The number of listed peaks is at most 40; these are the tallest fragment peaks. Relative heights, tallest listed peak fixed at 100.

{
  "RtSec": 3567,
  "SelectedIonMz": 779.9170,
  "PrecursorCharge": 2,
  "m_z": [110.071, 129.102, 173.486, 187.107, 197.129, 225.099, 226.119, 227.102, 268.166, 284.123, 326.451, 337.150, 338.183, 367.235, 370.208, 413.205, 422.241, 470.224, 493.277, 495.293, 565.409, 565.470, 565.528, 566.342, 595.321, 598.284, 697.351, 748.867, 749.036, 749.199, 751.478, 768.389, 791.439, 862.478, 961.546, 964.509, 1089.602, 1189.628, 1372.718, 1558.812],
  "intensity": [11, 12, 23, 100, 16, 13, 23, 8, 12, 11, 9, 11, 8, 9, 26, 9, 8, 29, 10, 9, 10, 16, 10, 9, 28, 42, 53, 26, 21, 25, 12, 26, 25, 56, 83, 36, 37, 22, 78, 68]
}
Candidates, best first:
* QLQPQPVAVQGPEPA | probable, 90%
* LQQPQPVAVQGPEPA | outside chance, 5%
These differ by one swap of neighbours.
Formula: C69H111N19O22; Theoretical neutral mass: 1557.8151 Da; Intensity explained: 79%; Bonds covered: 8 of 14; Protein: Putative divalent cation/proton antiporter TMEM165 (TMEM165, Q9HC07); Residues: 52-66; Species: Homo sapiens; Measured neutral mass: 1557.819 Da; Order not fixed by the main ion series: Q1-Q3, P4-Q5, P6-V7, P12-E13, P14-A15
Matched peaks (first sequence): {"187.107": "y2", "197.129": "internal PV", "226.119": "internal QP", "227.102": "internal PE", "268.166": "internal PVA", "284.123": "internal GPE", "367.235": "internal PVAV", "370.208": "b3", "413.205": "y4", "422.241": "internal PQPV", "470.224": "y5", "493.277": "internal PQPVA", "495.293": "internal PVAVQ", "595.321": "b5", "598.284": "y6", "697.351": "y7", "768.389": "y8", "791.439": "b7", "862.478": "b8", "961.546": "b9", "964.509": "y10", "1089.602": "b10", "1189.628": "y12", "1372.718": "b13", "1558.812": "precursor"}

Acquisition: The sample was sourced from Homo sapiens. Sample conditions: run type: fraction series; strain: SK-N-MC expressing HLA-A*02:01; material: cells; health: Ewing sarcoma; treatment: untreated; extract: HLA class I peptides (bb7.2 immunoprecipitation); fraction: 4. Enzyme: none (no digestion step). Acquisition was done on Orbitrap Fusion.